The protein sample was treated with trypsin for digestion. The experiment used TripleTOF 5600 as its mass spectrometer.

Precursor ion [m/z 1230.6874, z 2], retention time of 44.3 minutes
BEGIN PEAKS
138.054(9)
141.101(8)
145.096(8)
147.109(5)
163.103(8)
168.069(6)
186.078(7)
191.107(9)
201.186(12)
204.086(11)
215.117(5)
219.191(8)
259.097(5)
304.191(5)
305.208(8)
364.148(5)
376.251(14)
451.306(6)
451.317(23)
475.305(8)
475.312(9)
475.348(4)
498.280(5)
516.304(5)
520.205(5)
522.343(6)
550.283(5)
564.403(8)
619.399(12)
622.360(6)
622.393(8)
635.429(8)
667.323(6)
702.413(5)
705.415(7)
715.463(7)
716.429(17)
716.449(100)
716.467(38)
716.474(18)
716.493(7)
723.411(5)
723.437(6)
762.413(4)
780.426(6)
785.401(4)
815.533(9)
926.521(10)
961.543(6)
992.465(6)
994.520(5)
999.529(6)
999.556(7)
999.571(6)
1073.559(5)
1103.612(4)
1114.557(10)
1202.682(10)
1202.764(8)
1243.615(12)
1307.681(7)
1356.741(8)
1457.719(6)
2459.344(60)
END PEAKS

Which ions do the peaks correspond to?
* 451.32 = y1
* 619.40 = y3
* 716.47 = y4
* 815.53 = y5
* 376.25 = b1
* 475.31 = b2
* 622.39 = b3
* 723.44 = b4
* 999.56 = b6
* 1114.56 = b7
* 1243.62 = b8
* 1457.72 = b10
* 705.42 = b4-H2O

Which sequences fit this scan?
[iTRAQ8plex]-AVFTFEDEITSTVPPAK[iTRAQ8plex]
Probability correct: 0.99

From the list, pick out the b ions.
b1, b2, b3, b4, b6, b7, b8 and b10.